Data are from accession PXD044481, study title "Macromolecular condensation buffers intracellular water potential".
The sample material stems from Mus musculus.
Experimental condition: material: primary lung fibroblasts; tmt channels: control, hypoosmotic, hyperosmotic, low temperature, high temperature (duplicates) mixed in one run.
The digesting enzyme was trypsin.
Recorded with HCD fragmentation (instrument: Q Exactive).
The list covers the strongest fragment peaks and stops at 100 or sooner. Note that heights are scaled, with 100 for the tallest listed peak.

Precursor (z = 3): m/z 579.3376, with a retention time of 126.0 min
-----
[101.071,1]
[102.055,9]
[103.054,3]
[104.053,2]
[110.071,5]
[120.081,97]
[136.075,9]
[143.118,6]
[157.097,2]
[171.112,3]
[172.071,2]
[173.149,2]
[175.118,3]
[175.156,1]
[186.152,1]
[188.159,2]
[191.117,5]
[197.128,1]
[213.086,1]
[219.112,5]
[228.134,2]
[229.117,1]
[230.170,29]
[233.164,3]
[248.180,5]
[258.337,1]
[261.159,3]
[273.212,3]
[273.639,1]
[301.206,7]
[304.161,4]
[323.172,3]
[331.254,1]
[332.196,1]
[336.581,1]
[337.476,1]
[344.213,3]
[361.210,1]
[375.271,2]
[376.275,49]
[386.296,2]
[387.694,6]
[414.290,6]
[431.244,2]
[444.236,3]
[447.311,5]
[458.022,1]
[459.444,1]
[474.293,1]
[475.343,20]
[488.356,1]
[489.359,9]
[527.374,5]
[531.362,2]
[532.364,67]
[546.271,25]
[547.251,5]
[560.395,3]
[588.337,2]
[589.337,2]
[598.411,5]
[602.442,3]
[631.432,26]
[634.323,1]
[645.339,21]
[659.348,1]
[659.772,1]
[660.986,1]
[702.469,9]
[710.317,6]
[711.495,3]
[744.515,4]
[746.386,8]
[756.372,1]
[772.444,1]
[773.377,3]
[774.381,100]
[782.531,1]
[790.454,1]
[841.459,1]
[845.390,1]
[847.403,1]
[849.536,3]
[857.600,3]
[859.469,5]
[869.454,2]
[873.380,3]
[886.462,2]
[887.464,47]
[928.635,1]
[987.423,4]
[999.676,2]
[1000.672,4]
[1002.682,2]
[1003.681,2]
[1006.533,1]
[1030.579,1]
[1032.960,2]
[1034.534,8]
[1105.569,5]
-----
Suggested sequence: (tmt)-NSDVEIFAVGVK(tmt) (0.99)
PTMs: a TMT 6/10/11-plex tag on the N-terminus and a TMT 6/10/11-plex tag on K12; Error: -0.7 ppm; Share of listed intensity explained: 76%; Bonds covered: 11 of 11; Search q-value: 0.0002; Source protein: Collagen alpha-1(XII) chain (Col12a1, Q60847); Taxon: Mus musculus
What each peak is: 102.055 = imm(E), 120.081 = imm(F), 143.118 = AV-CO internal, 157.097 = VG internal, 171.112 = AV internal, 191.117 = FA-CO internal, 219.112 = FA internal, 228.134 = AVG internal, 229.117 = VE internal, 230.170 = whole tag, 233.164 = IF-CO internal, 261.159 = IF internal, 332.196 = IFA internal, 344.213 = b1, 376.275 = y1, 431.244 = b2, 475.343 = y2, 532.364 = y3, 546.271 = b3, 631.432 = y4, 645.339 = b4, 702.469 = y5, 746.386 = a5, 756.372 = b5-H2O, 774.381 = b5, 849.536 = y6, 859.469 = a6, 869.454 = b6-H2O, 887.464 = b6, 1006.533 = a7, 1034.534 = b7, 1105.569 = b8